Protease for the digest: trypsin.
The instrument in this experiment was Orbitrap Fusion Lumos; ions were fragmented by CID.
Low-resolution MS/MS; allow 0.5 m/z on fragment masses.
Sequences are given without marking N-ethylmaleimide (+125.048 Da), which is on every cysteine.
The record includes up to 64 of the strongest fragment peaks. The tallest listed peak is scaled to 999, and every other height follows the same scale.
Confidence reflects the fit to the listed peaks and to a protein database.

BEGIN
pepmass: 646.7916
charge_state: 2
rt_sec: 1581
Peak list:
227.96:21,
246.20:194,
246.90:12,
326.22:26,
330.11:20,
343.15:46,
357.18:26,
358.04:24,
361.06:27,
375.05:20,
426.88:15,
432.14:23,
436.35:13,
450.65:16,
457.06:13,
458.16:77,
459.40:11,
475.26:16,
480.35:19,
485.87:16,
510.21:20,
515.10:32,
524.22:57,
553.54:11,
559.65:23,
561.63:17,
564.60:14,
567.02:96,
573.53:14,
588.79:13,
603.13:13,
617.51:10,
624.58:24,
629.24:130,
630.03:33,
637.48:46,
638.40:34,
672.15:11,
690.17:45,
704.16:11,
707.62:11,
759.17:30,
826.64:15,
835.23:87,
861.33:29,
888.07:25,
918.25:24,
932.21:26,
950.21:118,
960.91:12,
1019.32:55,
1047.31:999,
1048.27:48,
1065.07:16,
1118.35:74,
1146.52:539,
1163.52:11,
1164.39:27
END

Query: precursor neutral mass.
It comes to 1291.569 Da, via (m/z − 1.00728) × 2.

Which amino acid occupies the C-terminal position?
K, lysine.

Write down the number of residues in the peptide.
9 residues.

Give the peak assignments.
246.20 y2, 835.23 y6, 950.21 y7, 343.15 b2, 458.16 b3, 690.17 b5, 918.25 b6, 1047.31 b7, 1146.52 b8, 227.96 y2-H2O, 357.18 y3-H2O, 932.21 y7-H2O, 326.22 b2-NH3, 1019.32 a7, 1118.35 a8, 1048.27 b7 iso1

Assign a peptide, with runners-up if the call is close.
WRDMTCEVK
How sure: secure, 99%

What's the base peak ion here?
The ion at m/z 1047.31 is b7, corresponding to the first 7 residues (WRDMTCE), charge 1+.

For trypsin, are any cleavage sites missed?
The number of missed sites is 1: after R2.